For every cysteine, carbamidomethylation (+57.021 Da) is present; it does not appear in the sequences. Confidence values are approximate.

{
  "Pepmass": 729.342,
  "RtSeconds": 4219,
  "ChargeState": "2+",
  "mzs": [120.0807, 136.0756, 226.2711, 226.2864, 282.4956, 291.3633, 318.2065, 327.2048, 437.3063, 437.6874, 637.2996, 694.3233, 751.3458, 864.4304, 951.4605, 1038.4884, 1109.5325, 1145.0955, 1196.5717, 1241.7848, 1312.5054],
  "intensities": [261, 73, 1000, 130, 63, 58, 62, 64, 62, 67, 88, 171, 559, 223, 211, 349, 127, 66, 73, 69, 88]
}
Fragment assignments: 637.30 is y7; 694.32 is y8 +G; 751.35 is y9 +G; 864.43 is y10 +L; 951.46 is y11 +S; 1038.49 is y12 +S; 1109.53 is y13 +A; 1196.57 is y14 +S; 120.08 is immonium F
Best candidate: GGFSASSLGGGFGGGSR 99%
Matched intensity: 53%
Cleavages seen: 8 of 16
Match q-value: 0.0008
Source protein: Keratin, type I cytoskeletal 9 (KRT9, P35527)
Residues: 79-95
Protein's organism: Homo sapiens
Neutral mass: 1456.669 Da
Specificity: one end was not made by the enzyme
Residues the ladder does not order: G1-F3, G11-R17

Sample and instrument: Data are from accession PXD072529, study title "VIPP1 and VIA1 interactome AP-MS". Species in the dataset: Synechocystis sp. PCC 6803 and Chlamydomonas reinhardtii. The study identifies interaction partners of the chloroplast protein VIA1 and the thylakoid remodelling factor VIPP1, using FLAG and anti-VIPP1 co-immunoprecipitation with mass spectrometry in Chlamydomonas reinhardtii under standard and high light, in wild type and via1 backgrounds, with bead-only or untagged controls. A FLAG IP of a tagged VIA1 ortholog in Synechocystis sp. PCC 6803 tests conservation. Experimental condition: extract: co-immunoprecipitation eluate, in-gel trypsin digest. Enzymatic digestion was performed using trypsin. The experiment used HCD for fragmentation.